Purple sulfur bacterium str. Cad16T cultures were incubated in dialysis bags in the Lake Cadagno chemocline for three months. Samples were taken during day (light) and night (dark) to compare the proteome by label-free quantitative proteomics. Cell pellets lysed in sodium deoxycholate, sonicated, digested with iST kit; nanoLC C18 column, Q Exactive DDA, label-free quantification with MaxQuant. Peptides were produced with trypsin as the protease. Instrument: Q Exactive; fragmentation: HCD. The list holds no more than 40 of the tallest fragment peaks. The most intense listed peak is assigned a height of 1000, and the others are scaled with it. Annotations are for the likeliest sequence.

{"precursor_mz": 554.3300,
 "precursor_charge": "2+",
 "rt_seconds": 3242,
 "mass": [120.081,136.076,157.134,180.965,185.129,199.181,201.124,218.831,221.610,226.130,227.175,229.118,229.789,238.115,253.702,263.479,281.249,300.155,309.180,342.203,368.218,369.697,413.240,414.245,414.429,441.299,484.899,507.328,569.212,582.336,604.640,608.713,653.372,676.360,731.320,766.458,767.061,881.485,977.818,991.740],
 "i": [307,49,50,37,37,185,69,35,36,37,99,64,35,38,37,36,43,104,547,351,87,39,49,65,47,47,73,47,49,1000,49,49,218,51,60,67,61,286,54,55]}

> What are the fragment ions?
414.25: y4, 582.34: y6, 653.37: y7, 766.46: y8, 881.49: y9, 227.18: b2, 342.20: b3, 199.18: a2, 157.13: internal LA-CO, 185.13: internal LA, 201.12: internal LD-CO, 229.12: internal LD, 300.16: internal DLA, 413.24: internal LDLA

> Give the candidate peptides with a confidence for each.
LLDLAPAPAAR
Assignment confidence: 99%

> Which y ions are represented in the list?
y4, y6, y7, y8 and y9.

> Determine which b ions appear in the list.
b2 and b3.